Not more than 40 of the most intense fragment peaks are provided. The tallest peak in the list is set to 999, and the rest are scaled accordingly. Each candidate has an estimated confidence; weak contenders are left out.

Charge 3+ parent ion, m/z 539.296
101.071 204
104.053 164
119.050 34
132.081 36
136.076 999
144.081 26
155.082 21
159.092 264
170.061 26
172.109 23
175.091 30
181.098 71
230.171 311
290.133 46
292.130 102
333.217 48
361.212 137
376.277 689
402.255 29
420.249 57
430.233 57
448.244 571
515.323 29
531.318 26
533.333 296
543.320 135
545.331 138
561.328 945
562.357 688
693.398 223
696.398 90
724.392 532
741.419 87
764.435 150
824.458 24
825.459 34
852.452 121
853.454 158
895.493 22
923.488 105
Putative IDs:
* (+229.16)-MSIYQAMWK(+229.16)	almost certain
Modifications: a TMT 6/10/11-plex tag on the N-terminus and a TMT 6/10/11-plex tag on K9; Explained intensity: 91%; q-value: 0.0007; From protein: Epiplakin (EPPK1, P58107); Neutral mass: 1614.866 Da; Order taken from the database: none
Fragment annotation: 376.277 -> y1 | 562.357 -> y2 | 693.398 -> y3 | 764.435 -> y4 | 361.212 -> b1 | 448.244 -> b2 | 561.328 -> b3 | 724.392 -> b4 | 852.452 -> b5 | 923.488 -> b6 | 545.331 -> y2-NH3 | 430.233 -> b2-H2O | 543.320 -> b3-H2O | 333.217 -> a1 | 420.249 -> a2 | 533.333 -> a3 | 696.398 -> a4 | 824.458 -> a5 | 895.493 -> a6 | 292.130 -> int YQ | 101.071 -> imm. Q | 104.053 -> imm. M | 136.076 -> imm. Y | 159.092 -> imm. W | 230.171 -> intact tag

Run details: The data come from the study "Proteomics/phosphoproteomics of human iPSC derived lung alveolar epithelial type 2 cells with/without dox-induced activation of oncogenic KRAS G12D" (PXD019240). The material is from Homo sapiens. The sample: strain: iPSC line with NKX2-1 GFP and SFTPC tdTomato reporters; material: iPSC-derived alveolar epithelial type 2 cells; genotype: doxycycline-inducible KRAS G12D in AAVS1; extract: whole proteome; tmt mix: doxycycline vs vehicle. Protein digestion was performed with trypsin. The measurements were made on Q Exactive HF-X. Peaks come from MaxQuant's processed lists, in which most multiply charged fragments are given as 1+.